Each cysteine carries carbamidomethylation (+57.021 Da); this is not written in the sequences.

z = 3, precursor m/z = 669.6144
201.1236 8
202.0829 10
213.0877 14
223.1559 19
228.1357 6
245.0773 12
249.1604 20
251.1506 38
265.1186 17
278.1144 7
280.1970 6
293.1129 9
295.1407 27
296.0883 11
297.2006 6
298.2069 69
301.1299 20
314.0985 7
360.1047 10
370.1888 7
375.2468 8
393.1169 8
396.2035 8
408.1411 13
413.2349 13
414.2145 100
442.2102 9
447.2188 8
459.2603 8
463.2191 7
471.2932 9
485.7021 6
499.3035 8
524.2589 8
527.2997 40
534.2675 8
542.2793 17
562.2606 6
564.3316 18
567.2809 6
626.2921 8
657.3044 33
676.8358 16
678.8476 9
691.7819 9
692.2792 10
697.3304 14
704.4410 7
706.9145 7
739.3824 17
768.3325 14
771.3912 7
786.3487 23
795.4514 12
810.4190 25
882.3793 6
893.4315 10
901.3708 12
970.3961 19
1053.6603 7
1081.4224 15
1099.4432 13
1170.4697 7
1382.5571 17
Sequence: IYHLPDAES(+79.97)DEDEDFK(+4.03)
Match confidence: confident
Formula: C84H116[2H]4N19O36P; Calculated monoisotopic mass: 2005.8132 Da; Backbone bonds with an ion: 10 of 15
Marked peaks: b3 414.2145, y2 298.2069, b4 527.2997, internal HL 251.1506, y5 657.3044, b7 810.4190, y6 786.3487, a2 249.1604, internal YH 301.1299, y8-H3PO4 970.3961, internal HL-CO 223.1559, y12-H3PO4 1382.5571, b6 739.3824, y4 542.2793, internal PD 213.0877, y6-H2O 768.3325, y3 413.2349, y9-H3PO4 1099.4432, internal DE 245.0773, y7 901.3708, y12-H3PO4^2 isotope 692.2792, internal DED 360.1047, y12-H3PO4^2 691.7819, b3-H2O 396.2035, a4 499.3035, y10-H3PO4 1170.4697, b6^2 370.1888, b10-H3PO4^2 562.2606, y8-H3PO4^2 485.7021, y2-H2O 280.1970

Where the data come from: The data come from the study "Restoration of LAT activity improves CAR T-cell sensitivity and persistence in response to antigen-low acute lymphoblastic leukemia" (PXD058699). The sample was sourced from Homo sapiens. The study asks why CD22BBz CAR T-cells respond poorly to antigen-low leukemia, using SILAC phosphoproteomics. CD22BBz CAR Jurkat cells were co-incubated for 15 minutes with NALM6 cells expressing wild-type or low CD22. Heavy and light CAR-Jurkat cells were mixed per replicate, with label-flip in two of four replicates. Sample details: strain: Jurkat (CD22BBz CAR clone) co-incubated with NALM6; material: cells; time: 15 min co-incubation; extract: phosphopeptides (TiO2 and Fe-NTA enrichment); fraction: high pH fraction 11. Proteolysis: trypsin. Recorded with HCD fragmentation (instrument: Q Exactive HF-X).